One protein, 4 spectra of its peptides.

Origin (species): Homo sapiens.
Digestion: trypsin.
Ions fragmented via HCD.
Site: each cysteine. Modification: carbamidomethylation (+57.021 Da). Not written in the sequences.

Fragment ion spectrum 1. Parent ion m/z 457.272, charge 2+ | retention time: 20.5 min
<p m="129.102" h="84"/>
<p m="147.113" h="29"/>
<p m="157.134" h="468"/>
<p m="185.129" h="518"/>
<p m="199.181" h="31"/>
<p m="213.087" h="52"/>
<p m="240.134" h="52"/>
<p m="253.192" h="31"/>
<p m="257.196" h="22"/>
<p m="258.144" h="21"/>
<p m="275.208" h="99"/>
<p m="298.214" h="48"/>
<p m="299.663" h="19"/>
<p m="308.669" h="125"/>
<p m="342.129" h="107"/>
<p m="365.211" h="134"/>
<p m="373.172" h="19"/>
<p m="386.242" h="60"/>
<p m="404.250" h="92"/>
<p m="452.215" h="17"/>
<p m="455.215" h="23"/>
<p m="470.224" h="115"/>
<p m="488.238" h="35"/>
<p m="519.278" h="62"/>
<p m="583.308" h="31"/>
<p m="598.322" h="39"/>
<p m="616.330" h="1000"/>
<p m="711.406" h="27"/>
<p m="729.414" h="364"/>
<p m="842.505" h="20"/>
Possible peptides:
  ALLPDEKK | firm
Assigned peaks: 147.113 is y1 | 275.208 is y2 | 404.250 is y3 | 519.278 is y4 | 616.330 is y5 | 308.669 is y5^2 | 729.414 is y6 | 365.211 is y6^2 | 842.505 is y7 | 185.129 is b2 | 298.214 is b3 | 129.102 is y1-18 | 257.196 is y2-18 | 386.242 is y3-18 | 598.322 is y5-18 | 299.663 is y5-18^2 | 711.406 is y6-18 | 157.134 is a2 | 213.087 is internal PD | 240.134 is internal EK-18 | 258.144 is internal EK | 342.129 is internal PDE | 373.172 is internal DEK | 455.215 is internal LPDE | 470.224 is internal PDEK

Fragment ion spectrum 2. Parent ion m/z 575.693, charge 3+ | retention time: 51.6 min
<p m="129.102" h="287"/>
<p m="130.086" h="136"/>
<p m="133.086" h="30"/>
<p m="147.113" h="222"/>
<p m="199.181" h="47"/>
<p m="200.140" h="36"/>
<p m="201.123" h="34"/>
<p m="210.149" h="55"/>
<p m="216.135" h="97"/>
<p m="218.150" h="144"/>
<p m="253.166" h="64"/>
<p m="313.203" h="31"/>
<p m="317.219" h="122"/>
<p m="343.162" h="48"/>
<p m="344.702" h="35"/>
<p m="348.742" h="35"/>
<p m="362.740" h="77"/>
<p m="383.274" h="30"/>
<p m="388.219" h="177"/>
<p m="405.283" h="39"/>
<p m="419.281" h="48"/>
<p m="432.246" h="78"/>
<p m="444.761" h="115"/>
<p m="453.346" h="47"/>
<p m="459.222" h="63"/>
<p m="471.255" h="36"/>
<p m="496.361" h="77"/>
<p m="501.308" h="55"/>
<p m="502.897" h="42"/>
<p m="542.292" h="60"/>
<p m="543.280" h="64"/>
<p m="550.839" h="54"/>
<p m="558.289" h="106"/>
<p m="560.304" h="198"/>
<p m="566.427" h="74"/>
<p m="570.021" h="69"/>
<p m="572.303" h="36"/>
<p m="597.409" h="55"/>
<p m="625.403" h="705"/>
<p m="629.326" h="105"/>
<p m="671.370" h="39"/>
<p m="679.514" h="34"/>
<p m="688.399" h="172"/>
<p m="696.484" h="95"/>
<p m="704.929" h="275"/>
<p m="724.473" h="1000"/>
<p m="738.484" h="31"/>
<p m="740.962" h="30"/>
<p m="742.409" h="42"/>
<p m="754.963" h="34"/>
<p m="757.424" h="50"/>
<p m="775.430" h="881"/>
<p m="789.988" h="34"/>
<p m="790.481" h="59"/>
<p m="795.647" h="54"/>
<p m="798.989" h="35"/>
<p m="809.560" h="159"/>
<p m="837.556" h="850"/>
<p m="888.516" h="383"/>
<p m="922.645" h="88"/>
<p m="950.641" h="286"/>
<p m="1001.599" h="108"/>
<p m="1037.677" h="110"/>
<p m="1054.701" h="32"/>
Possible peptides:
  LRLLEVLISKQDVAK | firm
Assigned peaks: 147.113 is y1 | 218.150 is y2 | 317.219 is y3 | 432.246 is y4 | 560.304 is y5 | 688.399 is y6 | 344.702 is y6^2 | 775.430 is y7 | 388.219 is y7^2 | 888.516 is y8 | 444.761 is y8^2 | 1001.599 is y9 | 501.308 is y9^2 | 550.839 is y10^2 | 383.274 is b3 | 496.361 is b4 | 625.403 is b5 | 313.203 is b5^2 | 724.473 is b6 | 362.740 is b6^2 | 837.556 is b7 | 419.281 is b7^2 | 950.641 is b8 | 1037.677 is b9 | 704.929 is b12^2 | 789.988 is b14^2 | 129.102 is y1-18 | 130.086 is y1-17 | 200.140 is y2-18 | 201.123 is y2-17 | 542.292 is y5-18 | 543.280 is y5-17 | 671.370 is y6-17 | 757.424 is y7-18 | 253.166 is b2-17 | 597.409 is a5 | 809.560 is a7 | 922.645 is a8 | 570.021 is p-17^3 | 216.135 is internal SK | 343.162 is internal QDV | 459.222 is internal SKQD | 471.255 is internal KQDV

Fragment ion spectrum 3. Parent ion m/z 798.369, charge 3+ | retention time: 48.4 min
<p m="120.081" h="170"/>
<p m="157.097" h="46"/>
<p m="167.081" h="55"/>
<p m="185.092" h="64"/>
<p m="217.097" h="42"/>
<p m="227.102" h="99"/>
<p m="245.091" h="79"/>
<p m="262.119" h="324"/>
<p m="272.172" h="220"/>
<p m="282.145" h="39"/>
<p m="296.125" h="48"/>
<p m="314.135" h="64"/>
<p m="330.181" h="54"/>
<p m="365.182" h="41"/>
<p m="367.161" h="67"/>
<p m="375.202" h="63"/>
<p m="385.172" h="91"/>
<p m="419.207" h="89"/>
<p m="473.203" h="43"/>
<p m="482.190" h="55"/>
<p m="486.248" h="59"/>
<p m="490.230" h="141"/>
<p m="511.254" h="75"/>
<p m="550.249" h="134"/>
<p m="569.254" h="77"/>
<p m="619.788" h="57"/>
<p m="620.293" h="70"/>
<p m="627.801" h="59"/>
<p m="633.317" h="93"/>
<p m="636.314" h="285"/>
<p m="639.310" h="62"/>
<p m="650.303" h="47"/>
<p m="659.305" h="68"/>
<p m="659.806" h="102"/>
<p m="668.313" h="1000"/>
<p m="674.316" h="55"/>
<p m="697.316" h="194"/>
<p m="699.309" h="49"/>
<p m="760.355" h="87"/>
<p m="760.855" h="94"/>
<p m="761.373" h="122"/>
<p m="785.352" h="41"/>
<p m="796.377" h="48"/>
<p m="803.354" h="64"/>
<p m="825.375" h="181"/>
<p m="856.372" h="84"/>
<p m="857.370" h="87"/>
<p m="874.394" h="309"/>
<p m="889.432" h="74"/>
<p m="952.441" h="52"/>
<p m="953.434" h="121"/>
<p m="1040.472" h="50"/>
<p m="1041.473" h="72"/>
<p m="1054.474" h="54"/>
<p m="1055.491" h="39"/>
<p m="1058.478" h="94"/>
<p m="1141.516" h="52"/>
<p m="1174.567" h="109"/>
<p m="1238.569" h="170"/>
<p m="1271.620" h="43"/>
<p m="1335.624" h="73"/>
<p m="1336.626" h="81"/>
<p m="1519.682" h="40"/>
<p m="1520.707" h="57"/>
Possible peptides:
  FNLDPESAPSPPSTQQFMM[Oxidation]PR | good
Assigned peaks: 272.172 is y2 | 419.207 is y3 | 550.249 is y4 | 697.316 is y5 | 825.375 is y6 | 953.434 is y7 | 1054.474 is y8 | 1141.516 is y9 | 1238.569 is y10 | 619.788 is y10^2 | 1335.624 is y11 | 668.313 is y11^2 | 760.355 is y13^2 | 952.441 is y17^2 | 262.119 is b2 | 375.202 is b3 | 490.230 is b4 | 803.354 is b7 | 874.394 is b8 | 1058.478 is b10 | 486.248 is y4-64 | 633.317 is y5-64 | 761.373 is y6-64 | 889.432 is y7-64 | 1174.567 is y10-64 | 1271.620 is y11-64 | 636.314 is y11-64^2 | 659.305 is y11-18^2 | 659.806 is y11-17^2 | 245.091 is b2-17 | 473.203 is b4-17 | 785.352 is b7-18 | 857.370 is b8-17 | 1040.472 is b10-18 | 157.097 is internal PS-28 | 167.081 is internal PS-18 | 185.092 is internal PS | 227.102 is internal PE | 282.145 is internal PSP | 296.125 is internal PES-18 | 314.135 is internal PES | 385.172 is internal PESA | 511.254 is internal PPSTQ | 569.254 is internal PESAPS | 639.310 is internal PPSTQQ | 120.081 is imm. F | 620.293 is y10^2 M+1 | 760.855 is y13^2 M+1 | 1336.626 is y11 M+1

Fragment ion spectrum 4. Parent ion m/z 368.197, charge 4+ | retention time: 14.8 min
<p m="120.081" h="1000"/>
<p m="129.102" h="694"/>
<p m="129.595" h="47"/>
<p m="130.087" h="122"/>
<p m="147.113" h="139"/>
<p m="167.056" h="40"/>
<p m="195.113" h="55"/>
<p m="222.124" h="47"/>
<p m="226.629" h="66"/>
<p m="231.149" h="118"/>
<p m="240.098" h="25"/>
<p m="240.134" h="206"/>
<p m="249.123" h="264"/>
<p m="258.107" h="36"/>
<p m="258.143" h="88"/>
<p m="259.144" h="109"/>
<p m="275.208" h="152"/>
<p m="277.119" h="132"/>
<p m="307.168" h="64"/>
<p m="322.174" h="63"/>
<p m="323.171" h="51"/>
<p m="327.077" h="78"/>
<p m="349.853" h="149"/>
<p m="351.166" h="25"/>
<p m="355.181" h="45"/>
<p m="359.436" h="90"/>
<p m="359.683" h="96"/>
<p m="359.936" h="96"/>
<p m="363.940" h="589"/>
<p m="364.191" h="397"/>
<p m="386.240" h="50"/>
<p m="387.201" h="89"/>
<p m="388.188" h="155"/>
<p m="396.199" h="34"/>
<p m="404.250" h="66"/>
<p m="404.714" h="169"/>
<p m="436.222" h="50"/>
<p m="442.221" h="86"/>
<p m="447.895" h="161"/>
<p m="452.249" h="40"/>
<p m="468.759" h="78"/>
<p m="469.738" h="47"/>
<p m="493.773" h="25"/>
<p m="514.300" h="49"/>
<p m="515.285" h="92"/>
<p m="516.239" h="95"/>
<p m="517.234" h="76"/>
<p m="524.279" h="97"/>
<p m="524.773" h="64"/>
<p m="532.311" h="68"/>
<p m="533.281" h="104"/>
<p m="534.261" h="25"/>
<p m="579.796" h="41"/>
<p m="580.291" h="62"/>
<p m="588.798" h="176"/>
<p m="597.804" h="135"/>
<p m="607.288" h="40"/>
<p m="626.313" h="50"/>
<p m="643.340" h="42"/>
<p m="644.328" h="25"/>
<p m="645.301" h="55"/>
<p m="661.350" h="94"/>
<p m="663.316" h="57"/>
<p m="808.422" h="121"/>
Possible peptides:
  KFEEKFEQEKK | firm
Assigned peaks: 147.113 is y1 | 275.208 is y2 | 404.250 is y3 | 532.311 is y4 | 661.350 is y5 | 808.422 is y6 | 404.714 is y6^2 | 468.759 is y7^2 | 533.281 is y8^2 | 597.804 is y9^2 | 447.895 is y10^3 | 534.261 is b4 | 469.738 is b7^2 | 129.102 is y1-18 | 130.087 is y1-17 | 129.595 is y2-17^2 | 386.240 is y3-18 | 514.300 is y4-18 | 515.285 is y4-17 | 258.143 is y4-17^2 | 643.340 is y5-18 | 322.174 is y5-18^2 | 396.199 is y6-17^2 | 524.279 is y8-18^2 | 524.773 is y8-17^2 | 588.798 is y9-18^2 | 259.144 is b2-17 | 387.201 is b3-18 | 388.188 is b3-17 | 516.239 is b4-18 | 517.234 is b4-17 | 323.171 is b5-17^2 | 363.940 is p-17^4 | 240.098 is internal EQ-18 | 249.123 is internal FE-28 | 258.107 is internal EQ | 277.119 is internal FE | 120.081 is imm. F | 364.191 is p-17^4 M+1

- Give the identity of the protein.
  Protein FAM13C (FAM13C, Q8NE31).

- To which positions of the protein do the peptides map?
  FNLDPESAPSPPSTQQFMMPR (250-270), KFEEKFEQEKK (302-312), ALLPDEKK (487-494), LRLLEVLISKQDVAK (569-583).

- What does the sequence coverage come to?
  The protein has 585 residues and they cover 55 of them (9%).